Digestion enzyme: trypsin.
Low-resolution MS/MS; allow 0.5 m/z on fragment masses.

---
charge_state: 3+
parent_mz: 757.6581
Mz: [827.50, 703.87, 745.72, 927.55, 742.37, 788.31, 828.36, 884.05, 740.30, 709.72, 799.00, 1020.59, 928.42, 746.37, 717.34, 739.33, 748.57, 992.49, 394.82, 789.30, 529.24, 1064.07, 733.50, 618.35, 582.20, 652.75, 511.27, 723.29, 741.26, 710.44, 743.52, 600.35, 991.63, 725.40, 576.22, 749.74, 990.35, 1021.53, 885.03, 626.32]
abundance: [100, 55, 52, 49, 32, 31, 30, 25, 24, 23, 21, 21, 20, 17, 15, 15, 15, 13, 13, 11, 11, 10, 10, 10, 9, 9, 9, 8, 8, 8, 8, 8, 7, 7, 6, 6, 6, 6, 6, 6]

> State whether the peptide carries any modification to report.
No.

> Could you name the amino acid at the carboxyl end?
Arginine, R.

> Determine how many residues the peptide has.
Number of residues: 22.

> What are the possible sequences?
GSSGESLGYEDAKSDPDGQSER (high)

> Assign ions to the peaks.
394.82 y7^2
576.22 y5
600.35 b7-H2O
618.35 b7
652.75 y12^2
709.72 y20^3
717.34 y13^2
733.50 b15-H2O^2
742.37 b15^2
788.31 y7
789.30 y7 13C
799.00 y14^2
827.50 y15^2
884.05 y16^2
927.55 y17^2
990.35 y9
1020.59 y19^2
1064.07 y20^2

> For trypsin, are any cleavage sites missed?
1: after K13.

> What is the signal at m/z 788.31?
The ion y7 gives the peak at m/z 788.31; it corresponds to the last 7 residues (PDGQSER), charge 1+.

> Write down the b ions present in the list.
b7 and b15.